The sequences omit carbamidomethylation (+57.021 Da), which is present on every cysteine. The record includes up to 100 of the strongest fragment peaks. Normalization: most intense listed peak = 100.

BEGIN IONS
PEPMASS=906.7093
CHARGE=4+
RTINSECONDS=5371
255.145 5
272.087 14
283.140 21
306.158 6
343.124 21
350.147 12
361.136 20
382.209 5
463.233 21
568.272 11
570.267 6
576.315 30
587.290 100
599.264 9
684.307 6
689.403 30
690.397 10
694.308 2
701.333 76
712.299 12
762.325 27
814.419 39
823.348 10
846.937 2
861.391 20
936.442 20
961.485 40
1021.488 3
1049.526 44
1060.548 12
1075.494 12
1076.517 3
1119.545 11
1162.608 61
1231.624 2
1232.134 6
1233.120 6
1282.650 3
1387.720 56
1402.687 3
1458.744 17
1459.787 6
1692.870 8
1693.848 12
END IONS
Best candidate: DSSAIPDHLLLPGGAVADMAPHAPMVVFINPNSGGR 90%
Modified residues: none
Chemical formula: C159H251N45O48S2
Matched intensity: 83%
Cleavages seen: 14 of 35
Order not shown by the fragments: D1-A4, I5-H8, P12-A20, P21-H22, P24-M25, P31-R36
Fragment matches:
y6	587.29
y7	701.33
y8	814.42
y9	961.49
y10	1060.55
y13	1387.72
y14	1458.74
y16	1692.87
y16^2	846.94
y25^2	1231.62
b4	361.14
b8	823.35
b9	936.44
b10	1049.53
b11	1162.61
b25^2	1233.12
b26^2	1282.65
y6-NH3	570.27
y7-NH3	684.31
b3-H2O	272.09
b4-H2O	343.12
int PGGA	283.14
int APH	306.16
int PDH	350.15
int PGGAV	382.21
int IPDH	463.23
int PDHLL	576.32
int PDHLLL	689.40
y25^2 iso1	1232.13

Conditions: Species of origin: Arabidopsis thaliana. Conditions of this sample: strain: Col-0; material: roots; treatment: naphthyl acetic acid; dose: 5 µM; time: 3 days after treatment (17 days growth); medium: 0.3x Murashige and Skoog, 1% sucrose, liquid; extract: anti-GFP co-immunoprecipitation of crosslinked microsomes. Enzymatic digestion was performed using trypsin. Tandem mass spectra were obtained on Q Exactive.